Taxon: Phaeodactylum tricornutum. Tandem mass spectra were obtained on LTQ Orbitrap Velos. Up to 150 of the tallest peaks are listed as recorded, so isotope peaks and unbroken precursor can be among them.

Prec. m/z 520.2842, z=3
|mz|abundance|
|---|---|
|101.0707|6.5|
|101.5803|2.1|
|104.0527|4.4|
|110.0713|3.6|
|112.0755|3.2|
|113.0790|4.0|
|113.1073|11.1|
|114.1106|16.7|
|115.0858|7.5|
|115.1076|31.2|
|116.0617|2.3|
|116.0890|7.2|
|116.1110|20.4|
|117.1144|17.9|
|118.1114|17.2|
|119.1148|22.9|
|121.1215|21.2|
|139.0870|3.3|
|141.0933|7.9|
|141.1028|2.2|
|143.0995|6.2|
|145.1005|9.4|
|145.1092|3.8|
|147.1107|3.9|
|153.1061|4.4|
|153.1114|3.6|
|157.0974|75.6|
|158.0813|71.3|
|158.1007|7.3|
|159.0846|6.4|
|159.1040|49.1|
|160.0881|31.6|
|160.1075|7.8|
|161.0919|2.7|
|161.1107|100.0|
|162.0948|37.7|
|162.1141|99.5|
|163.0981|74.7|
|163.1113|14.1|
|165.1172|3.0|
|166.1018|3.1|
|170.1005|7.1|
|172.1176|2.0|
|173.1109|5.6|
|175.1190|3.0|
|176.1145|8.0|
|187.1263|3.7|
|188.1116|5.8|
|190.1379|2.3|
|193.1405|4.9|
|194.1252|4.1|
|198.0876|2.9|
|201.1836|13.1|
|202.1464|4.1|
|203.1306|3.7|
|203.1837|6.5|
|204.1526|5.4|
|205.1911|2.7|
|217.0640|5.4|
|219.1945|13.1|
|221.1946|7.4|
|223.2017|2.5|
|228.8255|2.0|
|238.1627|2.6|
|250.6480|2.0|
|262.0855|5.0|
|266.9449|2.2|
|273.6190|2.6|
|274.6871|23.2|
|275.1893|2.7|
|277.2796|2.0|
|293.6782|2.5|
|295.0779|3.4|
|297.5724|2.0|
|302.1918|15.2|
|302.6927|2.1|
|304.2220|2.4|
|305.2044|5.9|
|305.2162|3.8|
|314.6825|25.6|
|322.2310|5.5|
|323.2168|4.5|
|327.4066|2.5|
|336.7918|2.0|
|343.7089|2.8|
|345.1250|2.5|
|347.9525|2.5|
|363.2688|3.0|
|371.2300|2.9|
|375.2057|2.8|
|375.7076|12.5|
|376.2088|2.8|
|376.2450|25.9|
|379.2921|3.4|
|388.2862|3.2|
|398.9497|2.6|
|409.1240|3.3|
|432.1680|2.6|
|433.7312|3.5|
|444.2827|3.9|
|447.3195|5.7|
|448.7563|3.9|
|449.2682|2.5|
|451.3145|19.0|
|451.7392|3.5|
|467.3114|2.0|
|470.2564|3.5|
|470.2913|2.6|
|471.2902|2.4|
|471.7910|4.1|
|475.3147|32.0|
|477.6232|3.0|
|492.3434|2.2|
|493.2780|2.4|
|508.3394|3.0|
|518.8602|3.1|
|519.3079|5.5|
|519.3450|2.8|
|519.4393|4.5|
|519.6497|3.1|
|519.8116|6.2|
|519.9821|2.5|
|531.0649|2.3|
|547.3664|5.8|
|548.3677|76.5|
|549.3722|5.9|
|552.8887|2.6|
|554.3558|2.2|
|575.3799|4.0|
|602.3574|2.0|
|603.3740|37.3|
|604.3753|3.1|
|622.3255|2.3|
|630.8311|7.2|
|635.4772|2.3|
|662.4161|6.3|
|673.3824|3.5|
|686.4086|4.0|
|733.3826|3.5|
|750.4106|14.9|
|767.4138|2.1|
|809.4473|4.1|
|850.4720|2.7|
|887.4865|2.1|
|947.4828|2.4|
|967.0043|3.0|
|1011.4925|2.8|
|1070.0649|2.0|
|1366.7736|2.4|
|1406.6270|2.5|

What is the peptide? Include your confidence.
1) (itraq8)-AVQM(ox)M(ox)NPK(itraq8) 0.99

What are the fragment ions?
y2 at 548.3677, b3 at 603.3740, b2 at 475.3147, reporter ion at 115.1076, b1 at 376.2450, y2++ at 274.6871, reporter ion at 119.1148, reporter ion at 121.1215, reporter ion at 116.1110, y1 at 451.3145, reporter ion at 117.1144, reporter ion at 118.1114, reporter ion at 114.1106, b4 at 750.4106, reporter ion at 113.1073, Q immonium at 101.0707, y3 at 662.4161, y2 M+1 at 549.3722, a2 at 447.3195, M immonium at 104.0527, y4 at 809.4473, b4-CH4SO at 686.4086, a3 at 575.3799, cleaved tag at 305.2162, b4-NH3 at 733.3826, internal M(ox)M(ox)N at 409.1240, b3 M+1 at 604.3753, b6 at 1011.4925, y2++ M+1 at 275.1893, b6-CH4SO at 947.4828

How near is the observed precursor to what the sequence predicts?
Expected m/z 520.2896; deviation -10.3 ppm.

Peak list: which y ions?
y1, y2, y3 and y4.

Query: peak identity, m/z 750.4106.
m/z 750.4106 is b4: the first 4 residues (AVQM), charge 1+.